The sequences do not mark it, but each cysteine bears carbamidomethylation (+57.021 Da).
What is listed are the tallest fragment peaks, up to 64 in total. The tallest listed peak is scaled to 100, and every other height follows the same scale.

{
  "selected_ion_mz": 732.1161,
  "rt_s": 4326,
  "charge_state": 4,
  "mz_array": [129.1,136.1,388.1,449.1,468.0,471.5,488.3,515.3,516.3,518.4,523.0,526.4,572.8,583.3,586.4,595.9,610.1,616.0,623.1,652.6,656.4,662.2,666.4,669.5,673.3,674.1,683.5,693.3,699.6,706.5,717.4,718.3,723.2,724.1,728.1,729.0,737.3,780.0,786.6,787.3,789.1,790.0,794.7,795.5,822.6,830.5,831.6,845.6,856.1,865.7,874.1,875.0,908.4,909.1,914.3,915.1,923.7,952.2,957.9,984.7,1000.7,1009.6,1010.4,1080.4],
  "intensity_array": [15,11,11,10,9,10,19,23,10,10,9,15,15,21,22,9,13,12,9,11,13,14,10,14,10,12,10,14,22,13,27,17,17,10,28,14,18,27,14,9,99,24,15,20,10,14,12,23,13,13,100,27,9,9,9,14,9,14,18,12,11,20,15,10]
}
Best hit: YSHYDELDGVGINPNRHQLMAGLGLR (99%)
PTMs: none
Bonds covered: 15 of 25
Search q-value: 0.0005
Measured neutral mass: 2924.435 Da
Fragment annotation: 136.1 [imm(Y)] | 388.1 [b3] | 515.3 [y5] | 516.3 [y5 M+1] | 586.4 [y6] | 666.4 [b5] | 683.5 [y12^2+] | 717.4 [y7] | 789.1 [y14^2+] | 795.5 [b6] | 830.5 [y8] | 845.6 [y15^2+] | 874.1 [y16^2+] | 908.4 [b7] | 923.7 [y17^2+] | 952.2 [y18^2+] | 984.7 [b17^2+] | 1009.6 [y19^2+] | 1080.4 [b9]

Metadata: Species listed for the study: Rhizobium sp. Leaf68 and Sphingomonas sp. Leaf257. Protein digestion was performed with trypsin. The spectra come from Orbitrap Fusion, and fragmentation was by HCD. The fragment scans are low resolution (about ±0.5 m/z).